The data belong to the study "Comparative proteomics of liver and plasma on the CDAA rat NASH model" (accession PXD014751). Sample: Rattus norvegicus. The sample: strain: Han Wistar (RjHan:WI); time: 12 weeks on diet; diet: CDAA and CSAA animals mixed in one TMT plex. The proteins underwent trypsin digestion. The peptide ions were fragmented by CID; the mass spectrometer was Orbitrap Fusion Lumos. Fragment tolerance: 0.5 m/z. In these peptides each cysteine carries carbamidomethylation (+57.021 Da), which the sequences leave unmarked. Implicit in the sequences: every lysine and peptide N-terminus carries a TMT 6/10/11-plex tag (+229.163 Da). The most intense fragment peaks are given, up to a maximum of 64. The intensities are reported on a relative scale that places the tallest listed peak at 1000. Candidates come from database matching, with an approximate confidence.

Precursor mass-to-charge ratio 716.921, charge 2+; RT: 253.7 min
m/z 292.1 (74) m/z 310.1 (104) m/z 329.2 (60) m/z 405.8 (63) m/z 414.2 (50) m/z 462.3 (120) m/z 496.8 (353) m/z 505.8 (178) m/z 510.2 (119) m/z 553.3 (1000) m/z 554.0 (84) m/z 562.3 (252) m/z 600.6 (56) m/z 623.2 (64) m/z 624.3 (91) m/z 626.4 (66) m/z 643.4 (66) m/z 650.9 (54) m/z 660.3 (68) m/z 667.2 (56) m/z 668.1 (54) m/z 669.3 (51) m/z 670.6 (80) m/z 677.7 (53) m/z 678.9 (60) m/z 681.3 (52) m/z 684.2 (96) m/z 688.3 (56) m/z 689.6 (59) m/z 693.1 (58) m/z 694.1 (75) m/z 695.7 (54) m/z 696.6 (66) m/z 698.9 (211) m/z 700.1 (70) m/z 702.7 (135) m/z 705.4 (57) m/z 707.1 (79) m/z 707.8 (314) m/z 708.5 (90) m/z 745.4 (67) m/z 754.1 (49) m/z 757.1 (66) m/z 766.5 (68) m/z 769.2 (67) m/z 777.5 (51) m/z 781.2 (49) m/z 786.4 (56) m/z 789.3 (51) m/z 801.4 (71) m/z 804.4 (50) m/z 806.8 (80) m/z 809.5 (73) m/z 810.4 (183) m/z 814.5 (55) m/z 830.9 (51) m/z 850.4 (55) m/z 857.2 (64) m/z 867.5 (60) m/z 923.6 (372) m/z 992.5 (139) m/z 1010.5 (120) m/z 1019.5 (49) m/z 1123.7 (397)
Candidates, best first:
  ALPLWLSLQY, probability 99%
Modified residues: only the fixed ones | Formula: C68[13C]4H110N13[15N]O16 | Monoisotopic mass: 1431.8329 Da | Explained intensity: 30% | Bonds covered: 6 of 9 | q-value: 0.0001 | Source protein: Pyridoxal-dependent decarboxylase domain-containing protein 1 (Pdxdc1, A0A1W2Q6L1) | Protein positions: 375-384 | Protein's organism: Rattus norvegicus | Peptide ends: one end was not made by the enzyme | Order not fixed by the main ion series: A1-L2, P3-L4, Q9-Y10
Assigned peaks: 292.1: y(2)-H2O; 310.1: y(2); 414.2: b(2); 510.2: y(4); 623.2: y(5); 624.3: b(4); 707.8: precursor-H2O²⁺; 809.5: y(6); 810.4: b(5); 923.6: b(6); 992.5: b(7)-H2O; 1010.5: b(7); 1019.5: y(8); 1123.7: b(8)